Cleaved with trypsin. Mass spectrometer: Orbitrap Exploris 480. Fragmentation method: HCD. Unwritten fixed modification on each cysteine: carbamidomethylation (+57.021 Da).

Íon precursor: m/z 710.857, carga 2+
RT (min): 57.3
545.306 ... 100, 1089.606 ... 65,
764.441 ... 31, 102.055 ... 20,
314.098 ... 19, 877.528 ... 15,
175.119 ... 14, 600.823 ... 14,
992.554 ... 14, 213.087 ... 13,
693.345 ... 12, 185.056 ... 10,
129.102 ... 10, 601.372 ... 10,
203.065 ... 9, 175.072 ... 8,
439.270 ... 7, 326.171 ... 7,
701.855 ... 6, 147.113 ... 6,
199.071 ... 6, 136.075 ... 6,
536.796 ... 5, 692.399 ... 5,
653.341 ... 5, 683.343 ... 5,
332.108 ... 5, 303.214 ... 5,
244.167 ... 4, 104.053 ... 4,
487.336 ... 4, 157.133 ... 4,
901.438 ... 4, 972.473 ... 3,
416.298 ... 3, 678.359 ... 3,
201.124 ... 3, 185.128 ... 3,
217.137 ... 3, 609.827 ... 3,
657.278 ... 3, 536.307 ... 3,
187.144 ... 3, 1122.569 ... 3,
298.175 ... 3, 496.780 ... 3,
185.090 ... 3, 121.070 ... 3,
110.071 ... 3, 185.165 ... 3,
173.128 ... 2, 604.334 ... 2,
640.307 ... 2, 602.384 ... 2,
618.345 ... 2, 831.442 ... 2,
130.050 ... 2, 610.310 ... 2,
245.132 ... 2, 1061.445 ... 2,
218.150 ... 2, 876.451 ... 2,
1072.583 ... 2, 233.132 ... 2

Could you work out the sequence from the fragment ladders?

The 2+ precursor ion, m/z 710.857, has neutral mass 1419.699 Da.

The y-ion series, read from the C-terminus, with a start of 19.018 (water plus a proton):
y1 175.119: +156.101 = R
y2 303.214: +128.095 = K
y3 416.298: +113.084 = L/I
y4 487.336: +71.038 = A
y5 601.372: +114.036 = N
y6 764.441: +163.069 = Y
y7 877.528: +113.087 = L/I
y8 992.554: +115.026 = D
y9 1089.606: +97.052 = P
From the final y ion to the full peptide (MH+): 331.10 = a gap of unknown composition

We read the b series from the N-terminus, starting from a proton (1.007):
b2 203.065: +202.058 = a gap (could be A + M, or D + S, in either order)
b3 332.108: +129.043 = E
b 657.278: +325.170 = a gap of unknown composition

Putting the steps together: <202.058>EPDLYNALKR. This is not a full sequence. Mass does not tell L from I, so L stands for either.

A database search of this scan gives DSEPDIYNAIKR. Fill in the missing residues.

DS weighs 202.059, for the gap of 202.058.
Calculated mass 1419.699 Da; observed 1419.699 Da.

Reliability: 99%
Fragment ions:
y9²⁺ 545.306
y9 1089.606
y6 764.441
immonium E 102.055
b3-H2O 314.098
y7 877.528
y1 175.119
y10-H2O²⁺ 600.823
y8 992.554
int. PD 213.087
b2-H2O 185.056
y5 601.372
b2 203.065
a2 175.072
y7²⁺ 439.270
int. PDI 326.171
p-H2O²⁺ 701.855
immonium Y 136.075
y9-NH3²⁺ 536.796
y11²⁺ 653.341
b3 332.108
y2 303.214
y4 487.336
int. AI-CO 157.133
y3 416.298
int. AI 185.128
y10²⁺ 609.827
b6 657.278
y9-H2O²⁺ 536.307
y8²⁺ 496.780
int. PD-CO 185.090
y9-NH3 1072.583